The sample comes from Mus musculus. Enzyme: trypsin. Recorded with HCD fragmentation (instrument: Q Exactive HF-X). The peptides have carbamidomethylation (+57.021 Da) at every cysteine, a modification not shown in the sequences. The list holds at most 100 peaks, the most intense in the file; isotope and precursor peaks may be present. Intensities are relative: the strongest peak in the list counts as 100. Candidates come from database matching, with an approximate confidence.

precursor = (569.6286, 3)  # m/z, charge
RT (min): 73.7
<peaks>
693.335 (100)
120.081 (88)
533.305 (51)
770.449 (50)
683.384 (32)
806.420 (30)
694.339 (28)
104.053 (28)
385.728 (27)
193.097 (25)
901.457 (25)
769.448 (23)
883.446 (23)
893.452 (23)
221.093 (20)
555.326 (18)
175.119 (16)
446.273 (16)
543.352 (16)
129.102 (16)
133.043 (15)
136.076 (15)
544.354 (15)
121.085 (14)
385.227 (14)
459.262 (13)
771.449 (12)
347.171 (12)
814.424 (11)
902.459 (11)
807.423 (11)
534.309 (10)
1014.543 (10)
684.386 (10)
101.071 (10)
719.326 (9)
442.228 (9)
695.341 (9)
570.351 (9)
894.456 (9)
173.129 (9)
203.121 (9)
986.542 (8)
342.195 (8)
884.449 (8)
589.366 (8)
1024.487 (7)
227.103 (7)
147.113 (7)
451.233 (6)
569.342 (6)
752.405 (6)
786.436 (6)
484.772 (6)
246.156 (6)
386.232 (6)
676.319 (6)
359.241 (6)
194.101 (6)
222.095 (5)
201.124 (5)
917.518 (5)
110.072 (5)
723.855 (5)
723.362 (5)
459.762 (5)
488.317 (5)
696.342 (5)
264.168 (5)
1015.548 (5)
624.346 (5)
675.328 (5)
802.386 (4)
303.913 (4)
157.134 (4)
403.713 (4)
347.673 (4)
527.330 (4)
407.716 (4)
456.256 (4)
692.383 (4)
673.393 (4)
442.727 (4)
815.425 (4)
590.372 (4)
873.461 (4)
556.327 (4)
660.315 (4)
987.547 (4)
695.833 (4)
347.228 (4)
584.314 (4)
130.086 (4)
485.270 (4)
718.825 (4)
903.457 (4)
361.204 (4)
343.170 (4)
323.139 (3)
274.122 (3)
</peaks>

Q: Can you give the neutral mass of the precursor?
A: First m/z − 1.00728, then × 3: 1705.864 Da.

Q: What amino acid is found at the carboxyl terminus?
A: Arginine, R.

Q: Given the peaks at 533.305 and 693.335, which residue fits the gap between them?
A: The spacing of 160.030 matches cysteine (C) with carbamidomethylation, whose residue mass is 160.031.

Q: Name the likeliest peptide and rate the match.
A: ADRLVQMSICSSLAR (prob. 99%)

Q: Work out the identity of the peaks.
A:
m/z 175.119: y1
m/z 246.156: y2
m/z 359.241: y3
m/z 446.273: y4
m/z 533.305: y5
m/z 693.335: y6
m/z 347.171: y6^2
m/z 806.420: y7
m/z 403.713: y7^2
m/z 893.452: y8
m/z 1024.487: y9
m/z 343.170: b3
m/z 456.256: b4
m/z 555.326: b5
m/z 683.384: b6
m/z 342.195: b6^2
m/z 814.424: b7
m/z 407.716: b7^2
m/z 901.457: b8
m/z 451.233: b8^2
m/z 1014.543: b9
m/z 675.328: y6-H2O
m/z 883.446: b8-H2O
m/z 442.228: b8-H2O^2
m/z 527.330: a5
m/z 873.461: a8
m/z 986.542: a9
m/z 173.129: SI-CO internal
m/z 201.124: SI internal
m/z 274.122: IC internal
m/z 101.071: imm Q
m/z 104.053: imm M
m/z 133.043: imm C(cam)
m/z 347.673: y6^2 13C
m/z 442.727: b8-H2O^2 13C
m/z 534.309: y5 13C
m/z 556.327: b5 13C
m/z 684.386: b6 13C
m/z 694.339: y6 13C
m/z 695.341: y6 13C2
m/z 696.342: y6 13C3
m/z 807.423: y7 13C
m/z 815.425: b7 13C
m/z 884.449: b8-H2O 13C
m/z 894.456: y8 13C
m/z 902.459: b8 13C
m/z 903.457: b8 13C2
m/z 987.547: a9 13C
m/z 1015.548: b9 13C

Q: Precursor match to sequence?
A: The computed m/z is 569.6274; the error is therefore +2.1 ppm.

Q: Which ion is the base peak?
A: m/z 693.335 corresponds to y6, i.e. the last 6 residues (CSSLAR), charge 1+.

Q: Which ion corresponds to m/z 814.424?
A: m/z 814.424: b7, the first 7 residues (ADRLVQM), charge 1+.